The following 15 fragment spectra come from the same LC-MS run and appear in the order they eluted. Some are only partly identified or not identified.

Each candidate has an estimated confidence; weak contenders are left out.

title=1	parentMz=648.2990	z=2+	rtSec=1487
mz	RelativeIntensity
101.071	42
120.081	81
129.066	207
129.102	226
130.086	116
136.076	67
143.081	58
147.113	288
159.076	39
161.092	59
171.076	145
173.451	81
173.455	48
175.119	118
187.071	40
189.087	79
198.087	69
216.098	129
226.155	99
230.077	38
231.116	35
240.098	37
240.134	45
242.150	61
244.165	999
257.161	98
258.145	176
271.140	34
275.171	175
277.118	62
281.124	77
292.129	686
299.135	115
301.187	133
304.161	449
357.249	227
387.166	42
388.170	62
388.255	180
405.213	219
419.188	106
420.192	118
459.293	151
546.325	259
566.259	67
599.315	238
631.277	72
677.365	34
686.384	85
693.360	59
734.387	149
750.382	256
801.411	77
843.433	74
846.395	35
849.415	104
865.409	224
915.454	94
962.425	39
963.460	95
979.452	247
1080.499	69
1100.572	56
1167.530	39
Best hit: GASTNDGM[Oxidation]SALQK
Certainty: 99%
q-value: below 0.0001
Taxon: Sulfurospirillum multivorans
Annotation:
147.113  y1
275.171  y2
388.255  y3
459.293  y4
546.325  y5
693.360  y6
750.382  y7
865.409  y8
979.452  y9
1080.499  y10
1167.530  y11
129.066  b2
216.098  b3
129.102  y1-H2O
130.086  y1-NH3
257.161  y2-H2O
258.145  y2-NH3
686.384  y7-CH4SO
801.411  y8-CH4SO
915.454  y9-CH4SO
962.425  y9-NH3
198.087  b3-H2O
299.135  b4-H2O
101.071  a2

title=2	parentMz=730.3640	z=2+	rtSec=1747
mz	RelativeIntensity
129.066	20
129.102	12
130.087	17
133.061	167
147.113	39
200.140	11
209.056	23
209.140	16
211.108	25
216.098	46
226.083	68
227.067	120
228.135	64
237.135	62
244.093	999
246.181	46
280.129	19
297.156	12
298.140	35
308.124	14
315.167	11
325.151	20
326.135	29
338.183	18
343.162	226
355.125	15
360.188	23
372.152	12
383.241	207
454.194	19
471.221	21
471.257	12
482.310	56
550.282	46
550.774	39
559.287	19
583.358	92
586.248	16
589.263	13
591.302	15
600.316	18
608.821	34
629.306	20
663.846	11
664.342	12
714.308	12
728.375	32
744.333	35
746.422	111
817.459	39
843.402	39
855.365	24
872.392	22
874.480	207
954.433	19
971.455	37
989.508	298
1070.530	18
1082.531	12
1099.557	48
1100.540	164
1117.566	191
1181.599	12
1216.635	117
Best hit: DQVQDGAYTVHVK
Certainty: 99%
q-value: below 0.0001
Taxon: Sulfurospirillum multivorans
Annotation:
147.113  y1
246.181  y2
383.241  y3
482.310  y4
583.358  y5
746.422  y6
817.459  y7
874.480  y8
989.508  y9
1117.566  y10
559.287  y10++
1216.635  y11
608.821  y11++
244.093  b2
343.162  b3
471.221  b4
586.248  b5
714.308  b7
129.102  y1-H2O
130.087  y1-NH3
1099.557  y10-H2O
1100.540  y10-NH3
550.282  y10-H2O++
550.774  y10-NH3++
663.846  y12-H2O++
664.342  y12-NH3++
226.083  b2-H2O
227.067  b2-NH3
325.151  b3-H2O
326.135  b3-NH3
454.194  b4-NH3
216.098  a2
315.167  a3
129.066  int(GA)
200.140  int(QV-CO)
209.140  int(VH-CO)
228.135  int(QV)
237.135  int(VH)
338.183  int(TVH)
372.152  int(QDGA)

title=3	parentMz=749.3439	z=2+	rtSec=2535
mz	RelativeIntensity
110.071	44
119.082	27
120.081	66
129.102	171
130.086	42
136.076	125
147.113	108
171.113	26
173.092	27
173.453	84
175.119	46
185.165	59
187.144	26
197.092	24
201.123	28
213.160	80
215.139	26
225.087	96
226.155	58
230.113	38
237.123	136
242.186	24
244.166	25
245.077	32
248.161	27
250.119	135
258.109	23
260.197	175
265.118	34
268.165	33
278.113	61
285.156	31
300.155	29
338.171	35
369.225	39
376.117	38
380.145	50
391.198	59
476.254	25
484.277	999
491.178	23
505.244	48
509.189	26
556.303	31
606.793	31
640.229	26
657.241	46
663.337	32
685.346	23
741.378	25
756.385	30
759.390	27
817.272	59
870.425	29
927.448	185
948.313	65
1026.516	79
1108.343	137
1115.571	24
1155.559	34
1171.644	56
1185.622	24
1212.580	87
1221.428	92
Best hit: not identified

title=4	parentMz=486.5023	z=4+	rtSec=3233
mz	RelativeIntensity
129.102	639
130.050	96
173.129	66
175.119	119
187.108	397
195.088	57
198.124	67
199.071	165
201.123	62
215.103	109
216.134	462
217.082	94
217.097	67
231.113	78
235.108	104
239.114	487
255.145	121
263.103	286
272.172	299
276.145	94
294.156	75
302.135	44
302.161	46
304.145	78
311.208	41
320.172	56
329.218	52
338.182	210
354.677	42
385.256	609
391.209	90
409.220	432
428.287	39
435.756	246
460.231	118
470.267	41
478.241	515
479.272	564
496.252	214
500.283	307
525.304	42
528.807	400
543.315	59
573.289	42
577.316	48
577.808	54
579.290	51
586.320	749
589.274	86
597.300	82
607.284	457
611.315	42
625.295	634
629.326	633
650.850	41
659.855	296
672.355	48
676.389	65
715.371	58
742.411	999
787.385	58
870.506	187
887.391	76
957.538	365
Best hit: HTVASEFDVSKLEDLPR
Certainty: 99%
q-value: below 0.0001
Taxon: Sulfurospirillum multivorans
Annotation:
175.119  y1
272.172  y2
385.256  y3
500.283  y4
629.326  y5
742.411  y6
870.506  y7
435.756  y7++
957.538  y8
479.272  y8++
528.807  y9++
586.320  y10++
659.855  y11++
239.114  b2
338.182  b3
409.220  b4
496.252  b5
625.295  b6
887.391  b8
255.145  y2-NH3
611.315  y5-H2O
470.267  y8-H2O++
577.316  y10-H2O++
577.808  y10-NH3++
650.850  y11-H2O++
715.371  y12-H2O++
320.172  b3-H2O
478.241  b5-H2O
607.284  b6-H2O
304.145  b6-H2O++
597.300  a6
173.129  int(TV-CO)
187.108  int(VS)
198.124  int(SK-H2O)
199.071  int(SE-H2O)
201.123  int(TV)
215.103  int(DV)
216.134  int(SK)
217.082  int(SE)
235.108  int(FD-CO)
263.103  int(FD)
302.135  int(DVS)
311.208  int(SKL-H2O)
329.218  int(SKL)
428.287  int(VSKL)

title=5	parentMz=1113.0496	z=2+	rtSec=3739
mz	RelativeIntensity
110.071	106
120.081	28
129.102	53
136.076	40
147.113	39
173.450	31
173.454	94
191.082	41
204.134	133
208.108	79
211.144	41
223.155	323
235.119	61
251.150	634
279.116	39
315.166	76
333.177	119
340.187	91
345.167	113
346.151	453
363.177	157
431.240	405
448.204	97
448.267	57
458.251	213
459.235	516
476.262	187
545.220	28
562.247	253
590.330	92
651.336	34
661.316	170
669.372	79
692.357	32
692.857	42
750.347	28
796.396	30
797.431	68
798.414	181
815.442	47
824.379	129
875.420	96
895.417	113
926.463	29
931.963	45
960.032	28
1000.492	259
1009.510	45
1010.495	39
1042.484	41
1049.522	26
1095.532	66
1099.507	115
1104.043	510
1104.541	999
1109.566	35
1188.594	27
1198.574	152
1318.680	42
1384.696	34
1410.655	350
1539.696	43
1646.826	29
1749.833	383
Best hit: QPHLPLEPDVGFAYVNDEGK
Certainty: 99%
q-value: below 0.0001
Taxon: Sulfurospirillum multivorans
Annotation:
147.113  y1
204.134  y2
333.177  y3
448.204  y4
562.247  y5
661.316  y6
824.379  y7
895.417  y8
1042.484  y9
1099.507  y10
1198.574  y11
1410.655  y13
1539.696  y14
1749.833  y16
875.420  y16++
931.963  y17++
1000.492  y18++
363.177  b3
476.262  b4
815.442  b7
129.102  y1-H2O
315.166  y3-H2O
545.220  y5-NH3
208.108  b2-H2O
345.167  b3-H2O
346.151  b3-NH3
458.251  b4-H2O
459.235  b4-NH3
669.372  b6-NH3
797.431  b7-H2O
798.414  b7-NH3
1009.510  b9-H2O
1010.495  b9-NH3
1109.566  b10-NH3
1384.696  b13-NH3
692.357  b13-H2O++
1646.826  b15-NH3
448.267  a4
1104.043  precursor-H2O++
1104.541  precursor-NH3++
211.144  int(LP)
223.155  int(HL-CO)
235.119  int(PH)
251.150  int(HL)
340.187  int(PLE)
651.336  int(PLEPDV)
110.071  H immonium
120.081  F immonium
136.076  Y immonium
692.857  b13-H2O++ 13C

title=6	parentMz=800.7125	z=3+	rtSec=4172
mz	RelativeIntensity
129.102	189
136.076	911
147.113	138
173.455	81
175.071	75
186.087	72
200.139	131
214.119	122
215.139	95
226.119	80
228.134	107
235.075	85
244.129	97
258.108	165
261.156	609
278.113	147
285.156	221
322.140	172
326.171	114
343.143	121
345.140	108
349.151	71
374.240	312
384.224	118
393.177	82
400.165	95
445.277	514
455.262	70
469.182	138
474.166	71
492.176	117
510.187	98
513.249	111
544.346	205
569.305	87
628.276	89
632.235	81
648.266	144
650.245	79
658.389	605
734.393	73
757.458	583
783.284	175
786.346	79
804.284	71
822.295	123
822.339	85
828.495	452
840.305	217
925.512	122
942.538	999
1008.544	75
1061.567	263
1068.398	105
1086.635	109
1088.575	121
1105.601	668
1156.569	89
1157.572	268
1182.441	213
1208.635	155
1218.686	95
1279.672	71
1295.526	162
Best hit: SSTSM[Oxidation]SADGPMNLYNAVNVAINK
Certainty: 99%
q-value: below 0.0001
Taxon: Sulfurospirillum multivorans
Annotation:
147.113  y1
261.156  y2
374.240  y3
445.277  y4
544.346  y5
658.389  y6
757.458  y7
828.495  y8
942.538  y9
1105.601  y10
1218.686  y11
175.071  b2
510.187  b5
783.284  b8
840.305  b9
1068.398  b11
1182.441  b12
1295.526  b13
129.102  y1-H2O
244.129  y2-NH3
925.512  y9-NH3
1088.575  y10-NH3
258.108  b3-H2O
345.140  b4-H2O
492.176  b5-H2O
650.245  b7-H2O
822.295  b9-H2O
186.087  int(NA)
200.139  int(NL-CO)
214.119  int(VN)
228.134  int(NL)
235.075  int(SM[Oxidation])
278.113  int(YN)
285.156  int(NAV)
343.143  int(PMN)
349.151  int(YNA)
384.224  int(AVNV)
400.165  int(GPMN)
136.076  Y immonium
Looks chimeric with: SAYAFGADGLILSGMK, charge 2, m/z 800.91; its peaks: b3 322.140, b4 393.177, y11 1061.567, y12 1208.635, y13 1279.672

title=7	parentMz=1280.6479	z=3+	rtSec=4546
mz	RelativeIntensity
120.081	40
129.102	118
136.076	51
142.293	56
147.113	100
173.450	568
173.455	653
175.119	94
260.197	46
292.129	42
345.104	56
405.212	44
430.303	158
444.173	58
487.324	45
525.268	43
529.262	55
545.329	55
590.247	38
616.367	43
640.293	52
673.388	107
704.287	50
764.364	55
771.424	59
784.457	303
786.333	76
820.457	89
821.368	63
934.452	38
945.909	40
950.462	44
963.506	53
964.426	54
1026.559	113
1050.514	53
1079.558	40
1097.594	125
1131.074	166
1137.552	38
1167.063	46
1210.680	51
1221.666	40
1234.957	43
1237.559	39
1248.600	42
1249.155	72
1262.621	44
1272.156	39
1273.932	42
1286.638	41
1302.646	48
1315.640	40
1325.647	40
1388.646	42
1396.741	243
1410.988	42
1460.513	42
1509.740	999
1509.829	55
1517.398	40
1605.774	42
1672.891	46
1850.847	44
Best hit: no confident match

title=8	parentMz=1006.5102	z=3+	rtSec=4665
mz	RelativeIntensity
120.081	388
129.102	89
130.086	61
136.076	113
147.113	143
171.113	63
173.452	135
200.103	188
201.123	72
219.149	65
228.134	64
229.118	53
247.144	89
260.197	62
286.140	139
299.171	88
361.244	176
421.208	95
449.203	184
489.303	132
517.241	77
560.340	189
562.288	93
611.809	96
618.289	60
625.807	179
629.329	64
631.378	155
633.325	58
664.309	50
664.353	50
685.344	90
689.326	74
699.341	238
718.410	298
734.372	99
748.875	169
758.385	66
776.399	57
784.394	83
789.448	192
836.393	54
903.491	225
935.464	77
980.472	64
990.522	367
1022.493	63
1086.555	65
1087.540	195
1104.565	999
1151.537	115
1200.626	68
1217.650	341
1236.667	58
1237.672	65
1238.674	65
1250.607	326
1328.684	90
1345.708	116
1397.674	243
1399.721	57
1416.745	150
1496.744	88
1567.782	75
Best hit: unknown

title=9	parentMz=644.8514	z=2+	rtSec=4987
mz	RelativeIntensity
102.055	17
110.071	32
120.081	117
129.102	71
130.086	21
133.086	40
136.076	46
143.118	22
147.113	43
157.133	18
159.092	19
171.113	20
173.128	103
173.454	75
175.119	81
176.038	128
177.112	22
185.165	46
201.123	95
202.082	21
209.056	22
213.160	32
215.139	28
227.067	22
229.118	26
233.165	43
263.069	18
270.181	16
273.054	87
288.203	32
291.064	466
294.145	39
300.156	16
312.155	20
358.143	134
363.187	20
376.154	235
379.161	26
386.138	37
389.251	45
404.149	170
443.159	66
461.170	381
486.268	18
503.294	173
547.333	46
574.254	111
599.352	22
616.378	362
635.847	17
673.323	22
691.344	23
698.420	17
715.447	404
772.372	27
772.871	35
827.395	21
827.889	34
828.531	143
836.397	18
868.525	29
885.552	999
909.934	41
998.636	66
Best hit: no reliable match

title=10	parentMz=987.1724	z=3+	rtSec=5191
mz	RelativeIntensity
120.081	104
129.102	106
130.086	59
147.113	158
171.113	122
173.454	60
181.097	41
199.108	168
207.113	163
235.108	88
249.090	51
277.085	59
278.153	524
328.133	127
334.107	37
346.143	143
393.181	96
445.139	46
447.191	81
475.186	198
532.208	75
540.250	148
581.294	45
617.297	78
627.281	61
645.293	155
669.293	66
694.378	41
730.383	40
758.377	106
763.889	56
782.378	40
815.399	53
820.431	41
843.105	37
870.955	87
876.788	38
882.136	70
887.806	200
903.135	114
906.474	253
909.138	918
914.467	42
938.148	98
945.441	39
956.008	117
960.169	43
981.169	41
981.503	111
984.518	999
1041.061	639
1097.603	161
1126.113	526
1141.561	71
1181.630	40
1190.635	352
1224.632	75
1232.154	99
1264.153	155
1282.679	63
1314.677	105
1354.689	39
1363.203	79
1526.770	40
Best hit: FSPTM[Oxidation]EGLLGVATLATGRPVYLEFDMK
Certainty: 99%
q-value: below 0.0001
Taxon: Sulfurospirillum multivorans
Annotation:
147.113  y1
278.153  y2
393.181  y3
540.250  y4
669.293  y5
782.378  y6
945.441  y7
1141.561  y9
1354.689  y11
1526.770  y13
763.889  y13++
820.431  y14++
870.955  y15++
906.474  y16++
956.008  y17++
984.518  y18++
1041.061  y19++
1097.603  y20++
1126.113  y21++
1190.635  y22++
1264.153  y23++
1314.677  y24++
876.788  y24+++
1363.203  y25++
909.138  y25+++
938.148  y26+++
235.108  b2
129.102  y1-H2O
130.086  y1-NH3
1181.630  y22-H2O++
1232.154  y23-CH4SO++
1282.679  y24-CH4SO++
645.293  b6-CH4SO
815.399  b8-CH4SO
207.113  a2
981.169  precursor-H2O+++
981.503  precursor-NH3+++
171.113  int(GL)
181.097  int(PT-H2O)
199.108  int(PT)
249.090  int(TM[Oxidation])
277.085  int(M[Oxidation]E)
328.133  int(PTM[Oxidation]-H2O)
334.107  int(M[Oxidation]EG)
346.143  int(PTM[Oxidation])
447.191  int(M[Oxidation]EGL)
475.186  int(PTM[Oxidation]E)
532.208  int(PTM[Oxidation]EG)
120.081  F immonium

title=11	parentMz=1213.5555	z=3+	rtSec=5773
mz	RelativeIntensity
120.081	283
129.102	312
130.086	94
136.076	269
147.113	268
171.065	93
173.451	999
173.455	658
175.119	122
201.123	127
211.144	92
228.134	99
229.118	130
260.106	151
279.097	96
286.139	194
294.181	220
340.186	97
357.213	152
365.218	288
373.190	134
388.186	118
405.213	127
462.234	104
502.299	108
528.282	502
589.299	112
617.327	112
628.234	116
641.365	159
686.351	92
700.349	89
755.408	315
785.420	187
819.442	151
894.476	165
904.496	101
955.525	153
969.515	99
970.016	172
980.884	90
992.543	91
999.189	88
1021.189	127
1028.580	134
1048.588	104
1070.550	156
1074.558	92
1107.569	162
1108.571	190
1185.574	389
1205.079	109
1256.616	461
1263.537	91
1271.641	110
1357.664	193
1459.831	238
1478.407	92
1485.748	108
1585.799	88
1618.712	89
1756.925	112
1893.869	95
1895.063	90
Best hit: no confident match

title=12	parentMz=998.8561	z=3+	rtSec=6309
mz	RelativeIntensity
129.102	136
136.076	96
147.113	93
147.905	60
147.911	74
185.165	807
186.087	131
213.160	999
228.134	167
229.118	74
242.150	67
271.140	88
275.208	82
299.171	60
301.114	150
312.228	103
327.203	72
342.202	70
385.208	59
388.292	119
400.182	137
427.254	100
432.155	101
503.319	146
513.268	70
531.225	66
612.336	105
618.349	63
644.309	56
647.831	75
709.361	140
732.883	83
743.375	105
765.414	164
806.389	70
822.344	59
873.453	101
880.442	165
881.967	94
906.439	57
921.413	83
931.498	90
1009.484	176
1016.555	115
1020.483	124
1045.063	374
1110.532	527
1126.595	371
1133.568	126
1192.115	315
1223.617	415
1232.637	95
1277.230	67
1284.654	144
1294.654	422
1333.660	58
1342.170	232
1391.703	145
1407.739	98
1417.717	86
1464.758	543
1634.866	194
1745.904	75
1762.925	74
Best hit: LVVDGQMYGGLVQGIGLALTEDFDDLKK
Certainty: 99%
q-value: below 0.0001
Taxon: Sulfurospirillum multivorans
Annotation:
147.113  y1
275.208  y2
388.292  y3
503.319  y4
618.349  y5
765.414  y6
880.442  y7
1009.484  y8
1110.532  y9
1223.617  y10
1294.654  y11
647.831  y11++
1407.739  y12
1464.758  y13
732.883  y13++
1634.866  y15
1762.925  y16
881.967  y16++
931.498  y17++
1016.555  y19++
1045.063  y20++
1126.595  y21++
1192.115  y22++
1284.654  y24++
1342.170  y25++
1391.703  y26++
213.160  b2
312.228  b3
427.254  b4
612.336  b6
743.375  b7
906.439  b8
1020.483  b10
1133.568  b11
1232.637  b12
1417.717  b14
129.102  y1-H2O
1745.904  y16-NH3
873.453  y16-NH3++
1333.660  y25-NH3++
185.165  a2
186.087  int(GQ)
228.134  int(VQ)
229.118  int(DL)
242.150  int(GLA)
299.171  int(QGI)
301.114  int(DGQ)
327.203  int(GGLV)
400.182  int(VDGQ)
432.155  int(DGQM)
136.076  Y immonium

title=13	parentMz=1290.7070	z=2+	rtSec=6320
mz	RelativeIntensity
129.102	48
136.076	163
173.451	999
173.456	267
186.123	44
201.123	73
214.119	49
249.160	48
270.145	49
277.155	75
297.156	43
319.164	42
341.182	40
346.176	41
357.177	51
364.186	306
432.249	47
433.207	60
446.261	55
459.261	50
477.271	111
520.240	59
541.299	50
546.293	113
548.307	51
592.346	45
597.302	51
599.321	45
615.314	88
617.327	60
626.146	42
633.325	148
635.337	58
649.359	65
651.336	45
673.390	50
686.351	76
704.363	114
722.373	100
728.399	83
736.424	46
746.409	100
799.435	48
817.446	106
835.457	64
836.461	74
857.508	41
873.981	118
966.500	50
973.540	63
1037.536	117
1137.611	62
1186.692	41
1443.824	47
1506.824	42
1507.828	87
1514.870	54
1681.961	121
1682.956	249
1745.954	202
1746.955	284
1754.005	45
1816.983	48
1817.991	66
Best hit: SLYISSLAPAAGSLIVAM[Oxidation]GIM[Oxidation]ELLK
Certainty: 90%
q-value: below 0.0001
Taxon: Sulfurospirillum multivorans
Annotation:
649.359  y5
966.500  y8
1037.536  y9
1506.824  y14
1745.954  y17
1816.983  y18
201.123  b2
364.186  b3
477.271  b4
651.336  b6
835.457  b8
129.102  y1-H2O
973.540  y9-CH4SO
1681.961  y17-CH4SO
346.176  b3-H2O
459.261  b4-H2O
546.293  b5-H2O
633.325  b6-H2O
746.409  b7-H2O
817.446  b8-H2O
297.156  int(PAAG)
136.076  Y immonium
1746.955  y17 13C
1817.991  y18 13C

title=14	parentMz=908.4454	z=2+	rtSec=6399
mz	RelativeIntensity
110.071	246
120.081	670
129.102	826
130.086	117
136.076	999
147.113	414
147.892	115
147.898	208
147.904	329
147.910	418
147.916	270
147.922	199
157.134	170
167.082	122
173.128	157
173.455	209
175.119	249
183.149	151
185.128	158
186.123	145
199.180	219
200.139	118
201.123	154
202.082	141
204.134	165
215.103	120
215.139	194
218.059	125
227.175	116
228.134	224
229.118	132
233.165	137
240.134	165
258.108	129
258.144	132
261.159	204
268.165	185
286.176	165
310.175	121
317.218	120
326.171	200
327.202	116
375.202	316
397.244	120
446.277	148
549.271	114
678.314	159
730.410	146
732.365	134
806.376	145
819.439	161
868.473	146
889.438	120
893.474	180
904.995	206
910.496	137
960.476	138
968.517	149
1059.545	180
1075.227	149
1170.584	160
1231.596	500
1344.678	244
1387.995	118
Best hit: not identified

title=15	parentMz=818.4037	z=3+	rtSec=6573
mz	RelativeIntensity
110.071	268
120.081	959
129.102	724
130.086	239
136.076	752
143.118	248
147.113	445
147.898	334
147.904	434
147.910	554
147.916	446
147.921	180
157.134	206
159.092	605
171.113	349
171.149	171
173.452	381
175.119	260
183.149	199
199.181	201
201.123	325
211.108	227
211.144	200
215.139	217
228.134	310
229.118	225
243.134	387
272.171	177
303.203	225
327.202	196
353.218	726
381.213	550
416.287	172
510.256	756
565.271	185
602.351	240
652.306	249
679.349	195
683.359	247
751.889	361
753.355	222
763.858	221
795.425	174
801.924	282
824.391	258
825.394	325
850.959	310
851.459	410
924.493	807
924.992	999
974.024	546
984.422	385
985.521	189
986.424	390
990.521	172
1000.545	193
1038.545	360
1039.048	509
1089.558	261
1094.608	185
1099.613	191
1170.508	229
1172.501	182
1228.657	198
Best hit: VVGLGVIESMLNAWC[Carbamidomethyl]ATSFEGGR
Certainty: 90%
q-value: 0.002
Taxon: Sulfurospirillum multivorans
Annotation:
175.119  y1
565.271  y5
652.306  y6
753.355  y7
824.391  y8
984.422  y9
1170.508  y10
171.149  a2
120.081  F immonium
159.092  W immonium

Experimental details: The study covers Sulfurospirillum multivorans and Sulfurospirillum cavolei NBRC 109482. Experimental condition: material: cells; extract: crude extract, short SDS gel cleanup. enzyme=trypsin. Fragment spectra were generated by HCD and measured on Orbitrap Fusion.